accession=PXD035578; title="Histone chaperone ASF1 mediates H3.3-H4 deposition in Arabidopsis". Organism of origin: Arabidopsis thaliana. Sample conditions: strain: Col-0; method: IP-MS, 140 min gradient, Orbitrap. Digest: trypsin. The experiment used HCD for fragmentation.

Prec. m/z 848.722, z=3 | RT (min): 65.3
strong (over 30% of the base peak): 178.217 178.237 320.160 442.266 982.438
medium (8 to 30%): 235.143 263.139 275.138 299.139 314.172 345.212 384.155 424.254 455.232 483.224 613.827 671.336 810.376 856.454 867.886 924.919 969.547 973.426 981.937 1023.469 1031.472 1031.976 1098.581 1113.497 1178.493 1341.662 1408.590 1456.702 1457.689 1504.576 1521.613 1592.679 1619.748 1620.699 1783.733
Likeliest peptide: VGYYVNNDYDDEQLREEPPTK, confident
Monoisotopic mass: 2543.1452 Da
Backbone bonds with an ion: 13 of 20
Measured neutral mass: 2543.144 Da
Peak identities: int YV-CO (235.14); int YV (263.14); b3 (320.16); y3 (345.21); int GYY (384.16); y4-H2O (424.25); y4 (442.27); a4 (455.23); b4 (483.22); y10²⁺ (613.83); y11²⁺ (671.34); b7 (810.38); y7 (856.45); y14²⁺ (867.89); y15²⁺ (924.92); y8 (969.55); y16-NH3²⁺ (973.43); y16²⁺ (981.94); y16²⁺ isotope (982.44); y17²⁺ (1031.47); y17²⁺ isotope (1031.98); y11 (1341.66); y12 (1456.70); y13 (1619.75)